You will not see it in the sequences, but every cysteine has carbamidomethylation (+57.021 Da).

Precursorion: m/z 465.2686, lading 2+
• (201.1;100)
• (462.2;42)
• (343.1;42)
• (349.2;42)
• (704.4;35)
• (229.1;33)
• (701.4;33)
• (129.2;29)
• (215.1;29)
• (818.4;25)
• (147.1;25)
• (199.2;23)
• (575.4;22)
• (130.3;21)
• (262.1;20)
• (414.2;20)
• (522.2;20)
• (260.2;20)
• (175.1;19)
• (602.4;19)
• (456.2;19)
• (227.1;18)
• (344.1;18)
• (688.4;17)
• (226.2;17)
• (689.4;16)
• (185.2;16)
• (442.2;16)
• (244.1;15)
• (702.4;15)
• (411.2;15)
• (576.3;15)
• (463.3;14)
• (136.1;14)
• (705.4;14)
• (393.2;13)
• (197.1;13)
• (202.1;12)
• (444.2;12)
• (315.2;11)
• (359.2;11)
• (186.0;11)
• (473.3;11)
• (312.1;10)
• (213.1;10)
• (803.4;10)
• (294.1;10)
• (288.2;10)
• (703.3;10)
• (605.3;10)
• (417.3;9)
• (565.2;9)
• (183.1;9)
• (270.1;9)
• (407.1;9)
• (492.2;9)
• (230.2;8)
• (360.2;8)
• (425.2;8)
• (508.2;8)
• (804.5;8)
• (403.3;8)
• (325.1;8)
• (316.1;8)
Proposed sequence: DIVENVLK (99%)
Modified residues: none
Elemental formula: C41H72N10O14
Precursor error: -0.3 ppm
Intensity explained: 25%
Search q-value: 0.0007
Observed mass: 928.523 Da
Order not shown by the fragments: D1-I2
Annotated peaks: 147.1: y1, 201.1: a2, 229.1: b2, 260.2: y2, 359.2: y3, 456.2: precursor-H2O++, 473.3: y4, 602.4: y5, 701.4: y6, 702.4: y6 13C

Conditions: Species: Trichodesmium erythraeum IMS101. Proteolysis: trypsin. Measured on Orbitrap Fusion. Fragment m/z values are accurate only to about 0.5.